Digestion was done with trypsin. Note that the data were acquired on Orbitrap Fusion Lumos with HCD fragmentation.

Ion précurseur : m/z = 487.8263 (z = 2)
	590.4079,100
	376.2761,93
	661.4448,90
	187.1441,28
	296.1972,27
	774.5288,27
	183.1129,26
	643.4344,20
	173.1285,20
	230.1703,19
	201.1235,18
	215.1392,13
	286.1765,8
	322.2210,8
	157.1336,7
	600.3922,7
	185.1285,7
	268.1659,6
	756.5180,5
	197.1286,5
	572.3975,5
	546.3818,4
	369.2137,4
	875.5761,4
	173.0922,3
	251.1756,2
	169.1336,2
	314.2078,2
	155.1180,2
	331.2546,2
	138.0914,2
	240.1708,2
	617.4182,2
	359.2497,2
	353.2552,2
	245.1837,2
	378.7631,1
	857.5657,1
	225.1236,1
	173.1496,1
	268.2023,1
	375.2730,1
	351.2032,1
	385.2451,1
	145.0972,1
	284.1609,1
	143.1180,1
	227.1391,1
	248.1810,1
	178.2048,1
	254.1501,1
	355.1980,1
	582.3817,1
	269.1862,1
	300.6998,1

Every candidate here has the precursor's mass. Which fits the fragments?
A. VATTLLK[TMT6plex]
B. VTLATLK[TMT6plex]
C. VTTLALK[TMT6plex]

VTLATLK[TMT6plex] (B). b and y ions matched: 2 for A, 8 for B and 4 for C.

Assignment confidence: 0.98
What each peak is:
376.2761 y1
590.4079 y3
661.4448 y4
774.5288 y5
875.5761 y6
201.1235 b2
314.2078 b3
385.2451 b4
359.2497 y1-17
572.3975 y3-18
643.4344 y4-18
322.2210 y4-18^2+
756.5180 y5-18
378.7631 y5-18^2+
857.5657 y6-18
183.1129 b2-18
296.1972 b3-18
173.1285 a2
145.0972 int AT-28
157.1336 int LA-28
173.0922 int AT
185.1285 int LA
187.1441 int TL-28
197.1286 int TL-18
215.1392 int TL
268.1659 int TLA-18
286.1765 int TLA
230.1703 cleaved tag